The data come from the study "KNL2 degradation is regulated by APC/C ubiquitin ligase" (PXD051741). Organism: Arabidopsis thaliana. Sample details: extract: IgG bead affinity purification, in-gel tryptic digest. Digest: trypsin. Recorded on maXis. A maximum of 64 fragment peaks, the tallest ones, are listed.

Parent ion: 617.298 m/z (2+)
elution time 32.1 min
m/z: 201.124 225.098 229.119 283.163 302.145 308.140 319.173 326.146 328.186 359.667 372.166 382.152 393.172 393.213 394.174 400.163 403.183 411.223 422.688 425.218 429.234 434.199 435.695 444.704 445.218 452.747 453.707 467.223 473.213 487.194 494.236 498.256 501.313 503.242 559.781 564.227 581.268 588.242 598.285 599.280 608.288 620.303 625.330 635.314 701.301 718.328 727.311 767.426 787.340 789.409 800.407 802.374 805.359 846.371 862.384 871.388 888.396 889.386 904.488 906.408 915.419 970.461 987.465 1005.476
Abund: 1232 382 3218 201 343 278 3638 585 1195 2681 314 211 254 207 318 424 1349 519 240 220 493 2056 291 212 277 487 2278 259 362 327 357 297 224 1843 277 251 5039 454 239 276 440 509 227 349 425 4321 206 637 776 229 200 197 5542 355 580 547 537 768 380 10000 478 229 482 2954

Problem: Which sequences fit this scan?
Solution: DLVTSHFDSGR, 0.99

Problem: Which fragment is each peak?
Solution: a2 at 201.124; internal SH at 225.098; b2 at 229.119; y3-NH3 at 302.145; y3 at 319.173; internal TSH at 326.146; b3 at 328.186; y6^2 at 359.667; internal SHF at 372.166; y7-H2O^2 at 394.174; internal HFD at 400.163; y7^2 at 403.183; b4-H2O at 411.223; internal VTSH at 425.218; b4 at 429.234; y4 at 434.199; y8-H2O^2 at 444.704; y8^2 at 453.707; internal TSHF at 473.213; internal SHFD at 487.194; y9-H2O^2 at 494.236; b5-H2O at 498.256; y9^2 at 503.242; y10^2 at 559.781; y5 at 581.268; precursor-H2O^2 at 608.288; b6-H2O at 635.314; y6-NH3 at 701.301; y6 at 718.328; y7 at 805.359; y8-H2O at 888.396; y8-NH3 at 889.386; y8 at 906.408; b8 at 915.419; y9-H2O at 987.465; y9 at 1005.476

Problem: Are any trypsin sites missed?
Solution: No.

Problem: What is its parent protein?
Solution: Coatomer subunit beta'-2 (At1g52360, Q9C827), residues 494 to 504; the same sequence is also encoded elsewhere (other genes: 3).